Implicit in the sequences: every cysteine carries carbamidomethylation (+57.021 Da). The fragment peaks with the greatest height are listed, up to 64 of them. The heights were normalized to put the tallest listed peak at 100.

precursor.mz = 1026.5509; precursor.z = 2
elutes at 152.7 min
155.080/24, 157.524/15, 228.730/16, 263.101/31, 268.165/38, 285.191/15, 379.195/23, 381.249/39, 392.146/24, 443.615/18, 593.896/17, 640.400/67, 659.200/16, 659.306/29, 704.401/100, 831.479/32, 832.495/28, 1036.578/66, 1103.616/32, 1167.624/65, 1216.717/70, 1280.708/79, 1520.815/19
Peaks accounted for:
m/z 704.401: y6
m/z 832.495: y7 +K
m/z 1036.578: y9 +GF
m/z 1167.624: y10 +M
m/z 1280.708: y11 +L
m/z 263.101: b2 +FD
m/z 392.146: b3 +E
m/z 659.306: b6 +PGL
m/z 640.400: y6-CH4SO
m/z 1216.717: y11-CH4SO
m/z 155.080: int. PG
m/z 268.165: int. PGL
m/z 381.249: int. PGLI
Ranked matches:
1. FDEPGLILMGFKPTVM(+15.99)LK, 0.90
Monoisotopic mass: 2051.0835 Da
Precursor mass error: +1.8 ppm
Explained intensity: 76%
Cleavages seen: 8 of 17
From protein: X-ray repair cross-complementing protein 6 (Xrcc6, P23475)
Residues: 338-355
Protein's organism: Mus musculus
Observed mass: 2051.087 Da

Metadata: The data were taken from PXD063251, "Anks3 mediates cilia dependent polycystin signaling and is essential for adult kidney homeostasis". The material is from Mus musculus. Sample conditions: strain: Pkd1 flox/flox; Pax8rtTA; TetOCre; material: primary kidney cell culture; extract: anti-Anks3 immunoprecipitate, 75 kDa gel band. The peptides result from digestion with trypsin. Mass spectrometer: Q Exactive Plus.